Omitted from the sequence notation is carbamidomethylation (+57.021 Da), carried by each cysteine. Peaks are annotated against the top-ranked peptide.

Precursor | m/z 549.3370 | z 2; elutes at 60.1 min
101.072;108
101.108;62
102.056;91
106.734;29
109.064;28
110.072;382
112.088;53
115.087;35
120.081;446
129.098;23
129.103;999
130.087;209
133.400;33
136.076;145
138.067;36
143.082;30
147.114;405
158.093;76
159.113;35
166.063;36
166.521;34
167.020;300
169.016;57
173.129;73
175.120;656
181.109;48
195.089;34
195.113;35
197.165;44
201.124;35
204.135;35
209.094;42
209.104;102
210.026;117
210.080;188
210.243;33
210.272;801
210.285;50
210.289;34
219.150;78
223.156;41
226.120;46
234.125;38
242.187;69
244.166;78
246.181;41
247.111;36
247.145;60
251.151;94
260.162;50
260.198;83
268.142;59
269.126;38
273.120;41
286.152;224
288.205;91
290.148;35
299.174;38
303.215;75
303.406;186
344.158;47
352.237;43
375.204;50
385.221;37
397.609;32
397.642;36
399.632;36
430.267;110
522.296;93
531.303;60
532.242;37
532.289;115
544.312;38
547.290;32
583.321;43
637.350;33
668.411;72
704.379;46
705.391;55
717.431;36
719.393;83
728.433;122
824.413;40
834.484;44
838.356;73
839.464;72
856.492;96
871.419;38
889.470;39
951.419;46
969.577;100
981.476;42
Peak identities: imm. Q at 101.072 | a1 at 101.108 | y1-H2O at 129.103 | y1-NH3 at 130.087 | y1 at 147.114 | b2 at 242.187 | y2 at 246.181 | b3-H2O at 352.237 | y4 at 430.267 | y5 at 544.312 | b6 at 668.411 | y7 at 728.433 | b8-H2O at 834.484 | y8-NH3 at 839.464 | y8 at 856.492 | y9 at 969.577
Peptide: KLQAINPSVK
Est. probability: 90%
Elemental formula: C49H88N14O14 | Theoretical neutral mass: 1096.6604 Da | Taxon: Drosophila melanogaster

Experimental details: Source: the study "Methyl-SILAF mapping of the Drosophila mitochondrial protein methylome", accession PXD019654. Material from Drosophila melanogaster was analysed. Digest: trypsin. MS/MS fragmentation: HCD.